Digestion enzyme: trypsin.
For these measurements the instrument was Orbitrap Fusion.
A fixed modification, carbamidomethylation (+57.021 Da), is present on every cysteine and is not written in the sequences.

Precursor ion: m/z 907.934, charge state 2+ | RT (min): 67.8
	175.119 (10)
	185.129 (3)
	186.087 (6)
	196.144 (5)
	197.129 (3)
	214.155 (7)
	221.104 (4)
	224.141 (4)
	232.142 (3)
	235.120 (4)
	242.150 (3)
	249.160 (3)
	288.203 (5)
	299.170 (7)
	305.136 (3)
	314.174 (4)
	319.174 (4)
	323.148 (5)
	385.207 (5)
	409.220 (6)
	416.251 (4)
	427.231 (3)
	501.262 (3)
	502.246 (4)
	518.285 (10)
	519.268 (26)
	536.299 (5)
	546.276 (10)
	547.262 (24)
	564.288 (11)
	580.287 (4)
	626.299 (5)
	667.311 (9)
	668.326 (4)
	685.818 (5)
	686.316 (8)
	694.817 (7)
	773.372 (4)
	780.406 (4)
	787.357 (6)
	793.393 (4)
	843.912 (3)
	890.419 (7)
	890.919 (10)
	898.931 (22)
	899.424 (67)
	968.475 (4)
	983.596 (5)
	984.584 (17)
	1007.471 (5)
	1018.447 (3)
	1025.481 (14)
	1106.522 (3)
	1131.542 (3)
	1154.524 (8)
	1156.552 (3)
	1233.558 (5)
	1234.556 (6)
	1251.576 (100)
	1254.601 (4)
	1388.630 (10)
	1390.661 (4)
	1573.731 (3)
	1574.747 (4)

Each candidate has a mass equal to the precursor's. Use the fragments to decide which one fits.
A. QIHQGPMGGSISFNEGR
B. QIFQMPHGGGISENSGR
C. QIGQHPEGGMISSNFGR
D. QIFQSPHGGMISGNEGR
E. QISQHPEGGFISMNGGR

The answer is C, QIGQHPEGGMISSNFGR.

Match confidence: 0.99
What each peak is: 175.12 y1+, 186.09 internal GQ, 214.16 a2+, 224.14 b2-H2O+, 232.14 y2+, 235.12 internal HP, 242.15 b2+, 299.17 b3+, 323.15 internal GQH, 409.22 b4-H2O+, 427.23 b4+, 546.28 b5-H2O+, 547.26 b5-NH3+, 564.29 b5+, 580.29 y5+, 626.30 y12++, 667.31 y6+, 685.82 y13-H2O++, 686.32 y13-NH3++, 694.82 y13++, 773.37 b7-NH3+, 780.41 y7+, 787.36 y15++, 843.91 y16++, 898.93 prec-H2O++, 899.42 prec-NH3++, 968.48 y9+, 1007.47 y10-H2O+, 1018.45 b10-NH3+, 1025.48 y10+, 1131.54 b11-NH3+, 1154.52 y11+, 1233.56 y12-H2O+, 1234.56 y12-NH3+, 1251.58 y12+, 1388.63 y13+, 1573.73 y15+, 1574.75 y15+ isotope